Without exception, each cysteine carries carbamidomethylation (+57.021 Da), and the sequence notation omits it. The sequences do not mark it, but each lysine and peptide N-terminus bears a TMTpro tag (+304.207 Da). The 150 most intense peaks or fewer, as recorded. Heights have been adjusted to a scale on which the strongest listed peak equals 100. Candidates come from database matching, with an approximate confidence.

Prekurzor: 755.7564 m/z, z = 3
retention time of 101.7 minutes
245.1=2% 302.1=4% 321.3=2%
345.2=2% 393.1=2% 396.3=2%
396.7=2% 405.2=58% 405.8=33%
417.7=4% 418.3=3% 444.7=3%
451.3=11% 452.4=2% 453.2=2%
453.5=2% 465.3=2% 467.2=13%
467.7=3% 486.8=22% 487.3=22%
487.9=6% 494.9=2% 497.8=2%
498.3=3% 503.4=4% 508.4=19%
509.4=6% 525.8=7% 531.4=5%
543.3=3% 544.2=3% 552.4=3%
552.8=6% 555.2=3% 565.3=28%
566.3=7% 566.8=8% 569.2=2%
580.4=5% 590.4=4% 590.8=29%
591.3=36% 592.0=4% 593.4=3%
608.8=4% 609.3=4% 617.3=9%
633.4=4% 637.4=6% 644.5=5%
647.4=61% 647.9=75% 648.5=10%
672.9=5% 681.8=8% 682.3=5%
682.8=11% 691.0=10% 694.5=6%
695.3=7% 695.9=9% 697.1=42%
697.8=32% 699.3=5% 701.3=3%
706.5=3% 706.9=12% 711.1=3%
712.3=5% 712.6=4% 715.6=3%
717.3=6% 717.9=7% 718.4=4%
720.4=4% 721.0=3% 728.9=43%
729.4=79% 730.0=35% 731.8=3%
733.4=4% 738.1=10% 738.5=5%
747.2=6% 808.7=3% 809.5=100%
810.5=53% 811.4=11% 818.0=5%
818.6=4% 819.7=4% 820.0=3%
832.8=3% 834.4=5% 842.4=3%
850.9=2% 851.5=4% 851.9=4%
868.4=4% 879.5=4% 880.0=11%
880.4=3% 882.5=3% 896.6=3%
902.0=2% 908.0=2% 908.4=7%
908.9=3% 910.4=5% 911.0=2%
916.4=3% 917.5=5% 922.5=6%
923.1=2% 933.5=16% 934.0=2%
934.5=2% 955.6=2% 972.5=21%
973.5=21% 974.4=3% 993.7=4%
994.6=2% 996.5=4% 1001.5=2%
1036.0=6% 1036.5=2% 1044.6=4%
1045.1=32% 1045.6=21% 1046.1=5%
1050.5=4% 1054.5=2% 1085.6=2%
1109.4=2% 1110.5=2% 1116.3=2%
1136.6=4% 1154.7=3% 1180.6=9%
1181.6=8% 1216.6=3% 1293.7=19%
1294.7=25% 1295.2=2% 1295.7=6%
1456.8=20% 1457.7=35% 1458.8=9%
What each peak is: 451.3 [y1+]; 508.4 [y2+]; 565.3 [y3+]; 809.5 [y5+]; 405.2 [y5++]; 972.5 [y6+]; 486.8 [y6++]; 1085.6 [y7+]; 543.3 [y7++]; 717.9 [y10++]; 418.3 [b1+]; 531.4 [b2+]; 1180.6 [b8+]; 590.8 [b8++]; 1293.7 [b9+]; 647.4 [b9++]; 1456.8 [b10+]; 728.9 [b10++]; 955.6 [y6-NH3+]; 503.4 [a2+]; 452.4 [y1+ isotope]; 509.4 [y2+ isotope]; 566.3 [y3+ isotope]; 810.5 [y5+ isotope]
Sequence: ILWGGYDAIYPFGGK - confident
Chemical formula: C98[13C]14H163N19[15N]4O26
Theoretical neutral mass: 2264.2491 Da
Mass error: -0.8 ppm
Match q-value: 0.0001
Protein match: L-fuco-beta-pyranose dehydrogenase (KY5_5827, A0A291QHC6)
Precursor neutral mass: 2264.247 Da

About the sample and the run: The biological source of the sample is Streptomyces formicae. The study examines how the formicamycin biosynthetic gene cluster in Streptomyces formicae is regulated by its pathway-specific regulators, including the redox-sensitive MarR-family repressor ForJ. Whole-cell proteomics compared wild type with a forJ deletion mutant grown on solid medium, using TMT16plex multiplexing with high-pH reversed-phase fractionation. Conditions of this sample: material: whole-cell biomass; medium: SFM agar; time: 5 days growth. The peptides result from digestion with trypsin. Fragmentation by CID; spectra measured on Orbitrap Eclipse. MS2 resolution: low (0.5 m/z tolerance).